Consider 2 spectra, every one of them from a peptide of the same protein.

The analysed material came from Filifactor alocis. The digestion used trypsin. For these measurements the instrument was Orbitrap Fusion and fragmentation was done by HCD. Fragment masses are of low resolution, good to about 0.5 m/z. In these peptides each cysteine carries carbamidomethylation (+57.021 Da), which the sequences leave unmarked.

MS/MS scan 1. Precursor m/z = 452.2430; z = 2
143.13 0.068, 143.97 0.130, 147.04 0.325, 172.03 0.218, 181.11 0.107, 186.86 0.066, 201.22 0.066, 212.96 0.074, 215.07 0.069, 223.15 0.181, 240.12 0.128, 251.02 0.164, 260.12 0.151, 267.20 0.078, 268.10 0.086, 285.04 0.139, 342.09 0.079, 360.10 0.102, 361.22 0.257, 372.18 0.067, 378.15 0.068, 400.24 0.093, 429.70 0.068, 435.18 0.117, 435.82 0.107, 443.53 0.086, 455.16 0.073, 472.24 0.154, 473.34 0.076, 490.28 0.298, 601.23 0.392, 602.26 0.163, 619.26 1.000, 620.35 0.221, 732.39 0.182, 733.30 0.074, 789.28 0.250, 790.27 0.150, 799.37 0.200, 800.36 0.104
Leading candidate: NGLEETLK
Conf.: near certain
Alternatives: -
Labelled peaks: 143.97 [a2], 147.04 [y1], 172.03 [b2], 260.12 [y2], 267.20 [b3-H2O], 268.10 [b3-NH3], 285.04 [b3], 361.22 [y3], 472.24 [y4-H2O], 490.28 [y4], 601.23 [y5-H2O], 619.26 [y5], 620.35 [y5 M+1], 732.39 [y6], 733.30 [y6 M+1], 789.28 [y7], 790.27 [y7 M+1]

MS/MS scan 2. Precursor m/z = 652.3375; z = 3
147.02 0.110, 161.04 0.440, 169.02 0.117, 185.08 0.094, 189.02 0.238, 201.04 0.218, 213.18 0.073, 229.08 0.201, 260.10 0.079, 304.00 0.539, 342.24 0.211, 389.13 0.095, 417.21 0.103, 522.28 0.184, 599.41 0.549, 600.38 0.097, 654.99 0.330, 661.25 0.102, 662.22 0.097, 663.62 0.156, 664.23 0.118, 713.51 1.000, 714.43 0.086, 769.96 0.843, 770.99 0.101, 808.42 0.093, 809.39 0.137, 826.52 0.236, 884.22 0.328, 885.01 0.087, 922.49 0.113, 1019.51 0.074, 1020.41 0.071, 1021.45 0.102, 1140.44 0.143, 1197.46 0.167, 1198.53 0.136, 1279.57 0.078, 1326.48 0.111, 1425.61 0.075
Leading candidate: GMDLIVEGPHEELQFIK
Conf.: near certain
Alternatives: -
Labelled peaks: 147.02 [y1], 161.04 [a2], 189.02 [b2], 260.10 [y2], 304.00 [b3], 417.21 [b4], 522.28 [y8 2+], 599.41 [y10 2+], 663.62 [y11 2+], 713.51 [y12 2+], 769.96 [y13 2+], 826.52 [y14 2+], 884.22 [y15 2+], 1140.44 [y9], 1197.46 [y10], 1198.53 [y10 M+1], 1279.57 [a12], 1326.48 [y11], 1425.61 [y12]

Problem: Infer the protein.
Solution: Uncharacterized protein (HMPREF0389_01075, D6GQU9).

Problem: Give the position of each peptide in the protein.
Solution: GMDLIVEGPHEELQFIK (94-110), NGLEETLK (111-118).

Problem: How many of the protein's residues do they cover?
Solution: Sequence coverage: 25/698 residues, 4%.